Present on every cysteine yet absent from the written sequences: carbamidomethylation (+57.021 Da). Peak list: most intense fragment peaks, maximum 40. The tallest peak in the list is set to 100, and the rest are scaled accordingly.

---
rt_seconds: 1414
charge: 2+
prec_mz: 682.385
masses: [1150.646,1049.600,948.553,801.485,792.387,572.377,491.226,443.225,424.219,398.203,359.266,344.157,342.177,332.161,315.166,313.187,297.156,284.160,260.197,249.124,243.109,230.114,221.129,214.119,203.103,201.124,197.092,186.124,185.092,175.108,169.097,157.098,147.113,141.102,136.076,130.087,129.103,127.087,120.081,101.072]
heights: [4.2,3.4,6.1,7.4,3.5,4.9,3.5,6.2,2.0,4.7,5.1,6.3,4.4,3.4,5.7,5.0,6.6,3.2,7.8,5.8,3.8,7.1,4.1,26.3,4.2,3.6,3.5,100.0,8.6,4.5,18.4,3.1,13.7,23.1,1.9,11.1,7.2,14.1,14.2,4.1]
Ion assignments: 147.113: y1, 260.197: y2, 359.266: y3, 572.377: y5, 801.485: y7, 948.553: y8, 1049.600: y9, 1150.646: y10, 214.119: b2, 315.166: b3, 792.387: b7, 129.103: y1-H2O, 130.087: y1-NH3, 197.092: b2-NH3, 297.156: b3-H2O, 398.203: b4-H2O, 186.124: a2, 175.108: int TT-CO, 185.092: int TT-H2O, 201.124: int VT, 203.103: int TT, 221.129: int TF-CO, 230.114: int TQ, 243.109: int QN, 249.124: int TF, 313.187: int NVV, 342.177: int QNV, 344.157: int TQN, 443.225: int TQNV, 491.226: int FTQN, 101.072: Q immonium, 120.081: F immonium
Proposed sequence: NVTTFTQNVVIK, secure, 99%
Mods: none | Formula: C61H102N16O19 | Share of listed intensity explained: 82% | Cleavages seen: 8 of 11 | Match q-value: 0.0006

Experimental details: The enzyme used for digestion was trypsin. MS/MS acquired on Q Exactive.